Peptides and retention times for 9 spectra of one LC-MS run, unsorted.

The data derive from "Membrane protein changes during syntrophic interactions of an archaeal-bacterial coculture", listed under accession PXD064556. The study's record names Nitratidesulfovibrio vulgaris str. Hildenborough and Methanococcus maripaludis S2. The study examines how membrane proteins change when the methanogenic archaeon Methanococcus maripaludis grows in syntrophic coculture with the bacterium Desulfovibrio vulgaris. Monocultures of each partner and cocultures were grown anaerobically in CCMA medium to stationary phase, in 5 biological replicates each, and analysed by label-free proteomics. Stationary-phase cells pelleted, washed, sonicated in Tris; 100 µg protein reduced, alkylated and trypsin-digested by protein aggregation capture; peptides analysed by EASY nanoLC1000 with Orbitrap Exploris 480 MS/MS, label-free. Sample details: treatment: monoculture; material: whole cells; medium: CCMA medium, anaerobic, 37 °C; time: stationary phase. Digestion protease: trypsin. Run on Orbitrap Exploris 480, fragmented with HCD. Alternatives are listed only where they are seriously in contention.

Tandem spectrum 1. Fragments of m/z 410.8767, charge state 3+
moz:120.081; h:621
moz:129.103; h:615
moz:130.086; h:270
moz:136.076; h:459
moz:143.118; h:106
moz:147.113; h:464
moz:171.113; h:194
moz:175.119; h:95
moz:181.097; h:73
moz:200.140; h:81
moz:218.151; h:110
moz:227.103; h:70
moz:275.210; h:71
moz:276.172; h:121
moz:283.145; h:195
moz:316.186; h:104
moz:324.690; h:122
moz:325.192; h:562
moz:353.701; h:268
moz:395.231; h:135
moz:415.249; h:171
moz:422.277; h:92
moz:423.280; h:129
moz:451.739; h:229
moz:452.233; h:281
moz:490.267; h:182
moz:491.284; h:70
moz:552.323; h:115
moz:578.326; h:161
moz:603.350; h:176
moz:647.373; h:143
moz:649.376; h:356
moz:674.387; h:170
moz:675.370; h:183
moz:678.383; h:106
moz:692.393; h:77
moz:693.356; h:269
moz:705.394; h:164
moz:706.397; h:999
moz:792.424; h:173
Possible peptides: {"FYQVDSSTKR": "99%"}
What each peak is: 120.081 imm(F), 136.076 imm(Y), 175.119 y(1), 283.145 a(2), 451.739 y(8)-H2O++, 452.233 y(8)-NH3++, 491.284 y(4), 578.326 y(5), 693.356 y(6), 792.424 y(7)
RT: 11.8 min

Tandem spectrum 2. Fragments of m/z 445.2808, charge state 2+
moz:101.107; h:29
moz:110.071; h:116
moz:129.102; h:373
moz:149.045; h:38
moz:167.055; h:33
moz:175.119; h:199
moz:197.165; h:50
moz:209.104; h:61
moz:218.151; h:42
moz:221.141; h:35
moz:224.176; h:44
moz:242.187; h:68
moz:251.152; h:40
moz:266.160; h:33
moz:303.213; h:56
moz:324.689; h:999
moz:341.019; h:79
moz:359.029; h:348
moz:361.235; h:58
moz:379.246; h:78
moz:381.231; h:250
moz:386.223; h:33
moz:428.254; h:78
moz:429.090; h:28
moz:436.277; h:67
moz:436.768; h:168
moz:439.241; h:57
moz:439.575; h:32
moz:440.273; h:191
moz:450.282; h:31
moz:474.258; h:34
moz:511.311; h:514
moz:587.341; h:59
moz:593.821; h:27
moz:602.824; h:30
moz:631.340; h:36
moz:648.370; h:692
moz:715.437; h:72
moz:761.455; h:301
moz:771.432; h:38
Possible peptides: {"KLHAHKR": "99%"}
What each peak is: 101.107 a(1), 110.071 imm(H), 175.119 y(1), 209.104 internal HA, 224.176 b(2)-H2O, 242.187 b(2), 251.152 internal LH, 266.160 internal HK, 303.213 y(2), 324.689 y(5)++, 361.235 b(3)-H2O, 379.246 b(3), 381.231 y(6)++, 436.277 prec-H2O++, 436.768 prec-NH3++, 440.273 y(3), 450.282 b(4), 474.258 internal HAHK, 511.311 y(4), 587.341 b(5), 631.340 y(5)-NH3, 648.370 y(5), 715.437 b(6), 761.455 y(6)
RT: 6.9 min

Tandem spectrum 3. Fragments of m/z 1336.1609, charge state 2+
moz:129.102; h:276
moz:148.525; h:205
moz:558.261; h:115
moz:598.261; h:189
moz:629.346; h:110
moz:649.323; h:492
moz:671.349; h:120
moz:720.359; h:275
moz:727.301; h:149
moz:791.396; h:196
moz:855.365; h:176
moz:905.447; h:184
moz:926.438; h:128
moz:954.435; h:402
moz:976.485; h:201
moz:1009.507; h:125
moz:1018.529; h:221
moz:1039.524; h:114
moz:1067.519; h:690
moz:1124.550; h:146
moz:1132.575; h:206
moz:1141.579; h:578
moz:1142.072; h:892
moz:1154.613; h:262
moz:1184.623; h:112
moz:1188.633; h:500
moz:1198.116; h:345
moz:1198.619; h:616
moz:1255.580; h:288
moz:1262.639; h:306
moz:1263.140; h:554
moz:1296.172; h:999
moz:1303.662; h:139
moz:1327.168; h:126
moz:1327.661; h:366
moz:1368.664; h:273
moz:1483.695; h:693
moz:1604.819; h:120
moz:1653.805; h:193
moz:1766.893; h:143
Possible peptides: {"YYRDEQVIGMIDGILNAAKMLEE": "99%"}
What each peak is: 598.261 b(4), 649.323 y(5), 720.359 y(6), 727.301 b(5), 791.396 y(7), 855.365 b(6), 905.447 y(8), 926.438 a(7), 954.435 b(7), 976.485 b(17)++, 1018.529 y(9), 1039.524 a(8), 1067.519 b(8), 1124.550 b(9), 1132.575 b(20)-H2O++, 1141.579 b(20)++, 1142.072 b(20)++ M+1, 1188.633 y(11), 1198.116 b(21)++, 1198.619 b(21)++ M+1, 1255.580 b(10), 1262.639 b(22)++, 1263.140 b(22)++ M+1, 1303.662 y(12), 1327.168 prec-H2O++, 1327.661 prec-NH3++, 1368.664 b(11), 1483.695 b(12), 1604.819 y(15), 1653.805 b(14), 1766.893 b(15)
RT: 56.3 min

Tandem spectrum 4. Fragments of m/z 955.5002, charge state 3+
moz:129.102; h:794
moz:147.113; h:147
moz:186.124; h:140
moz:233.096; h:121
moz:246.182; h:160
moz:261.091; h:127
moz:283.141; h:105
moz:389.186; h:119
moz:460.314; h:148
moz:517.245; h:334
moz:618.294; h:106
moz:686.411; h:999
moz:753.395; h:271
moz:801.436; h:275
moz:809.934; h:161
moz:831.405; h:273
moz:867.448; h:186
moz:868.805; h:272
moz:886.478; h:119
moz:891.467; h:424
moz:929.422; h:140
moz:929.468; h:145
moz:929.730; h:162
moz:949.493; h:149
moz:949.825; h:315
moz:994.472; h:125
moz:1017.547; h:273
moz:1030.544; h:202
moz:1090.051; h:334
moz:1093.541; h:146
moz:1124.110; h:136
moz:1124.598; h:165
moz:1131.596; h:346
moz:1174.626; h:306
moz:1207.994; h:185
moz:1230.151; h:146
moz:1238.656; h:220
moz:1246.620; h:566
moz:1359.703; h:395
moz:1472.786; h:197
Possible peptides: {"MEKQTNVYVNGKLIDTTQDPETLVK": "99%"}
What each peak is: 129.102 y(1)-H2O, 147.113 y(1), 186.124 internal GK, 233.096 a(2), 246.182 y(2), 261.091 b(2), 389.186 b(3), 460.314 y(4), 517.245 b(4), 618.294 b(5), 686.411 y(6), 753.395 b(13)++, 801.436 y(7), 809.934 b(14)++, 831.405 b(7), 867.448 b(15)++, 868.805 y(23)+++, 886.478 y(16)++, 949.493 prec-H2O+++, 949.825 prec-NH3+++, 994.472 b(8), 1017.547 y(18)++, 1030.544 y(9), 1090.051 b(19)++, 1093.541 b(9), 1124.110 y(20)++, 1131.596 y(10), 1174.626 y(21)++, 1230.151 y(22)-NH3++, 1238.656 y(22)++, 1246.620 y(11), 1359.703 y(12), 1472.786 y(13)
RT: 25.5 min

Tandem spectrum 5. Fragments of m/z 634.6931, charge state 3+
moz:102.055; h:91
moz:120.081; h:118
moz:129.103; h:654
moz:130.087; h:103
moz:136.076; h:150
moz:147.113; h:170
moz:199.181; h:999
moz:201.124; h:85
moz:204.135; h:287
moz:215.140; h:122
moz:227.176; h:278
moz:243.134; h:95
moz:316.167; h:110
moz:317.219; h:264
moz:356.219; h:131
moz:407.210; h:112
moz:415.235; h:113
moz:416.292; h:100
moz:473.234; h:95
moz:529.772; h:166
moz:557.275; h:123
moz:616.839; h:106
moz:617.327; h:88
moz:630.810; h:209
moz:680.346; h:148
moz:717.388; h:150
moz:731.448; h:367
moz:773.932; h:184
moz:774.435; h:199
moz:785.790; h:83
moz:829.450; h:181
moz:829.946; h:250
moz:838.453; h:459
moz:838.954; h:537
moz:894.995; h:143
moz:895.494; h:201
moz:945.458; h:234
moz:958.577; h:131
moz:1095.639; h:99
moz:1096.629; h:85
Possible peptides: {"IIEISNHHNIPAFVIGK": "99%"}
What each peak is: 102.055 imm(E), 120.081 imm(F), 129.103 y(1)-H2O, 130.087 y(1)-NH3, 147.113 y(1), 199.181 a(2), 201.124 internal IS, 204.135 y(2), 215.140 internal IE-CO, 227.176 b(2), 243.134 internal IE, 316.167 internal PAF, 317.219 y(3), 356.219 b(3), 415.235 internal PAFV, 416.292 y(4), 529.772 b(9)++, 717.388 y(13)++, 731.448 y(7), 773.932 y(14)++, 774.435 y(14)++ M+1, 829.450 y(15)-H2O++, 829.946 y(15)-NH3++, 838.453 y(15)++, 838.954 y(15)++ M+1, 894.995 y(16)++, 895.494 y(16)++ M+1, 958.577 y(9), 1095.639 y(10)
RT: 27.8 min

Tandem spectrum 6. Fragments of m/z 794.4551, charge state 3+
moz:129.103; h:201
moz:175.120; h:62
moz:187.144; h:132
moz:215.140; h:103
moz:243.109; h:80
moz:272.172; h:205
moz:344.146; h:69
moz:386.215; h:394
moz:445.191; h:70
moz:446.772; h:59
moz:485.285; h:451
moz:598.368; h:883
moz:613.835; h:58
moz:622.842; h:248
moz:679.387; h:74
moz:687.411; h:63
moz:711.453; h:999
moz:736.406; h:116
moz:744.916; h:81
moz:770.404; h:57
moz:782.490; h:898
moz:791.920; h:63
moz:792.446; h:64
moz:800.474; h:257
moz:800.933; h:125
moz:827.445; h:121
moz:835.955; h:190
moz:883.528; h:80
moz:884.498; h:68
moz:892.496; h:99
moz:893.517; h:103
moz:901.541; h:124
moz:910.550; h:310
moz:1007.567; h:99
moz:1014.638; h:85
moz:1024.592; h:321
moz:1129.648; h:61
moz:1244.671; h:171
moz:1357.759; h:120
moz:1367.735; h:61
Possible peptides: {"KKVETTITIDDLNQAILVNPR": "99%"}
What each peak is: 129.103 b(2)++, 175.120 y(1), 187.144 internal TI-CO, 215.140 internal TI, 243.109 internal NQ, 272.172 y(2), 344.146 internal IDD, 386.215 y(3), 445.191 internal TIDD, 485.285 y(4), 598.368 y(5), 613.835 b(11)-H2O++, 622.842 b(11)++, 679.387 b(12)++, 687.411 b(6), 711.453 y(6), 736.406 b(13)++, 782.490 y(7), 791.920 b(14)-NH3++, 827.445 b(15)-NH3++, 835.955 b(15)++, 883.528 b(8)-H2O, 892.496 b(16)++, 893.517 y(8)-NH3, 901.541 b(8), 910.550 y(8), 1007.567 y(9)-NH3, 1024.592 y(9), 1129.648 b(10), 1244.671 b(11), 1357.759 b(12), 1367.735 y(12)
RT: 30.3 min

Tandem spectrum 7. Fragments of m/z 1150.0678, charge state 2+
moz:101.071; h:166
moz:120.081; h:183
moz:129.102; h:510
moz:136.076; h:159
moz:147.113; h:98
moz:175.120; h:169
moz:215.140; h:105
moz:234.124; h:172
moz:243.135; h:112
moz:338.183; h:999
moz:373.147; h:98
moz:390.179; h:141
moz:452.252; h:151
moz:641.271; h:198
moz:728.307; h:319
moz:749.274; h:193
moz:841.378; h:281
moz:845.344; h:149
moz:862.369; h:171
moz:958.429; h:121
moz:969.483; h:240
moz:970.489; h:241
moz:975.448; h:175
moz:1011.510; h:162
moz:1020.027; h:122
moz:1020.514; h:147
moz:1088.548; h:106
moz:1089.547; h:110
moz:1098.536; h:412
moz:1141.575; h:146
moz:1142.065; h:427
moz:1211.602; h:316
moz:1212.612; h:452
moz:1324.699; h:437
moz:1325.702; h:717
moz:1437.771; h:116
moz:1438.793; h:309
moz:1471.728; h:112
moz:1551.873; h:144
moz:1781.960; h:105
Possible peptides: {"NFQEDDLILLEKLSGMDYR": "99%"}
What each peak is: 101.071 imm(Q), 120.081 imm(F), 136.076 imm(Y), 175.120 y(1), 215.140 internal LE-CO, 234.124 a(2), 243.135 internal LE, 338.183 y(2), 373.147 b(3)-NH3, 390.179 b(3), 641.271 y(5), 728.307 y(6), 749.274 b(6), 841.378 y(7), 845.344 b(7)-NH3, 862.369 b(7), 958.429 b(8)-NH3, 969.483 y(8), 970.489 y(8) M+1, 975.448 b(8), 1098.536 y(9), 1141.575 prec-NH3++, 1211.602 y(10), 1212.612 y(10) M+1, 1324.699 y(11), 1437.771 y(12)
RT: 47.0 min

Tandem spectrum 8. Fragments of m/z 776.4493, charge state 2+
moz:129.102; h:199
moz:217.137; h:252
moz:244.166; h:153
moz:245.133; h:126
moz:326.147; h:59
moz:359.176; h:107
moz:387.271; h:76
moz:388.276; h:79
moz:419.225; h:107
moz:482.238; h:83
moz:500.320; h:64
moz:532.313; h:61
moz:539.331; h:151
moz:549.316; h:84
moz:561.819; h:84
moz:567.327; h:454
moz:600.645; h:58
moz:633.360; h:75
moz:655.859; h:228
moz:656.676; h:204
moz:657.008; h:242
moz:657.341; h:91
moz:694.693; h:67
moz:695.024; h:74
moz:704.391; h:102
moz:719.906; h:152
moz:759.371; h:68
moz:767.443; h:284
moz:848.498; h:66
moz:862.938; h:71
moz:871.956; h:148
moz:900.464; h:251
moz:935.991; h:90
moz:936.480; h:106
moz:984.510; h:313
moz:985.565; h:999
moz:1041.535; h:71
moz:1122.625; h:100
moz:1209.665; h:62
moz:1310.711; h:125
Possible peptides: {"IKTSHPAIATLGSQK": "99%"}
What each peak is: 129.102 y(1)-H2O, 326.147 internal TSH, 419.225 y(4), 532.313 y(5), 539.331 a(5), 549.316 b(5)-H2O, 561.819 y(11)++, 567.327 b(5), 633.360 y(6), 655.859 y(13)++, 704.391 y(7), 719.906 y(14)++, 767.443 prec-H2O++, 848.498 b(8), 985.565 y(10), 1122.625 y(11), 1209.665 y(12), 1310.711 y(13)
RT: 11.9 min

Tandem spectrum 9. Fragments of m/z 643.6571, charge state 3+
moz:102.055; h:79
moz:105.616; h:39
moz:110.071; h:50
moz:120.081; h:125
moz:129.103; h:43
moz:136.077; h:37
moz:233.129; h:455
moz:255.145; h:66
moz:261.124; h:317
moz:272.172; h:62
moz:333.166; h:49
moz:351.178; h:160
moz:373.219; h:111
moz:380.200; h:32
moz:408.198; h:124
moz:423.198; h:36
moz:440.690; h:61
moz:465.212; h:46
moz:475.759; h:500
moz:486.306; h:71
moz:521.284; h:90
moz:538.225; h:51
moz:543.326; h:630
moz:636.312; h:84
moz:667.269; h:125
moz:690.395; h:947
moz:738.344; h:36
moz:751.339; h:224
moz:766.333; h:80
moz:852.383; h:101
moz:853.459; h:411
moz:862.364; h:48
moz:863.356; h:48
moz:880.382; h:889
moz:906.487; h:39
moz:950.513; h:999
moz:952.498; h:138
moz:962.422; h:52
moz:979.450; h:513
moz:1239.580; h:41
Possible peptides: {"NVHGLDDEVPYFGITPR": "99%"}
What each peak is: 102.055 imm(E), 110.071 imm(H), 120.081 imm(F), 136.077 imm(Y), 233.129 internal PY-CO, 255.145 y(2)-NH3, 261.124 internal PY, 272.172 y(2), 333.166 b(3)-H2O, 351.178 b(3), 373.219 y(3), 408.198 b(4), 423.198 internal HGLD, 440.690 b(8)++, 465.212 internal PYFG, 475.759 y(8)++, 486.306 y(4), 521.284 b(5), 543.326 y(5), 636.312 b(6), 690.395 y(6), 751.339 b(7), 852.383 a(8), 853.459 y(7), 862.364 b(8)-H2O, 863.356 b(8)-NH3, 880.382 b(8), 950.513 y(8), 962.422 b(9)-NH3, 979.450 b(9)
RT: 32.0 min